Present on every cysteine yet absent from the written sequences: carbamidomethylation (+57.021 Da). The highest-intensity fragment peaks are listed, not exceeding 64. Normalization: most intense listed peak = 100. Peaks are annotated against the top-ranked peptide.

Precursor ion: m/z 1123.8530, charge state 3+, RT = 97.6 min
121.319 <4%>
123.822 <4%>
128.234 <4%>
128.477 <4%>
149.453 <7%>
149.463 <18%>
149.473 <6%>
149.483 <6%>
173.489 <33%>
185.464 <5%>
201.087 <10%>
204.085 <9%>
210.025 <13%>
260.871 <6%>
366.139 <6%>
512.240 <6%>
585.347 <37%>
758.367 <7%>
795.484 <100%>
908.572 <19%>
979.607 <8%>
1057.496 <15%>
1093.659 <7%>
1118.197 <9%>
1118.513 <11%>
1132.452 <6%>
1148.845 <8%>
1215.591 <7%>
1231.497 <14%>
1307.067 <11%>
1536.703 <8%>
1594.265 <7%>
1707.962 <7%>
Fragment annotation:
585.35,y5
795.48,y7
908.57,y8
979.61,y9
1093.66,y10
201.09,b2
1231.50,b22 2+
512.24,b5-H2O
Putative IDs:
1) AEVTEEVEDGKEEDEEEEAENALPIPANKR (prob. 60%)
2) anything else (prob. 40%)
Measured neutral mass: 3368.537 Da

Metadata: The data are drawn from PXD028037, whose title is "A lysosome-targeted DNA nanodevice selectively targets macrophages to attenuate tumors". Source species: Mus musculus. The protein sample was treated with trypsin for digestion. MS/MS on Orbitrap Fusion Lumos, fragmentation by HCD.